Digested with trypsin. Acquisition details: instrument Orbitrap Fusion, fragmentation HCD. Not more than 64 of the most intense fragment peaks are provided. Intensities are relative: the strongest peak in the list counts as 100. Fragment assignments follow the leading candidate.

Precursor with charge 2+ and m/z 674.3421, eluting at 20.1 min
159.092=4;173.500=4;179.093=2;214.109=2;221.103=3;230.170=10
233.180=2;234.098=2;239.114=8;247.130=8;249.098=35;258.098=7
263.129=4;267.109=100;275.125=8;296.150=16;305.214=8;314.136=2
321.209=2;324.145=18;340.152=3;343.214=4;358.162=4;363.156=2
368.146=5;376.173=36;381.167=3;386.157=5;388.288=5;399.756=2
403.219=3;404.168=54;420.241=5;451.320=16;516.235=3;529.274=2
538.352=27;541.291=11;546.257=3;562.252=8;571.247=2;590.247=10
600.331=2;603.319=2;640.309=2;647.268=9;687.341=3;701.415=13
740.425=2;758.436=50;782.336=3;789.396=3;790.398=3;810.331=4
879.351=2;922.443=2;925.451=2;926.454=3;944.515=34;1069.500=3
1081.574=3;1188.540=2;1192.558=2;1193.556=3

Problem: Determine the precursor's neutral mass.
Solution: Using (m/z − 1.00728) × 2, the mass is 1346.670 Da.

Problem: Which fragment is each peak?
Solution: 451.32 is y1, 538.35 is y2, 701.42 is y3, 758.44 is y4, 944.52 is y5, 1081.57 is y6, 541.29 is y6^2, 267.11 is b2, 404.17 is b3, 590.25 is b4, 647.27 is b5, 810.33 is b6, 740.43 is y4-H2O, 249.10 is b2-H2O, 386.16 is b3-H2O, 879.35 is b7-H2O, 239.11 is a2, 376.17 is a3, 562.25 is a4, 782.34 is a6, 247.13 is int. HH-CO, 275.13 is int. HH, 296.15 is int. HW-CO, 324.15 is int. HW, 381.17 is int. HWG, 159.09 is imm W, 305.21 is whole tag

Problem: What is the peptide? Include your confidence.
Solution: [Acetyl]-SHHWGYSK[TMTpro]
Conf.: confident

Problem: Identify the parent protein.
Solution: Carbonic anhydrase 2 (Ca2, P27139), residues 2 to 9.

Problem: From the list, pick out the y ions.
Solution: y1, y2, y3, y4, y5 and y6.

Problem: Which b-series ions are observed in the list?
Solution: b2, b3, b4, b5 and b6.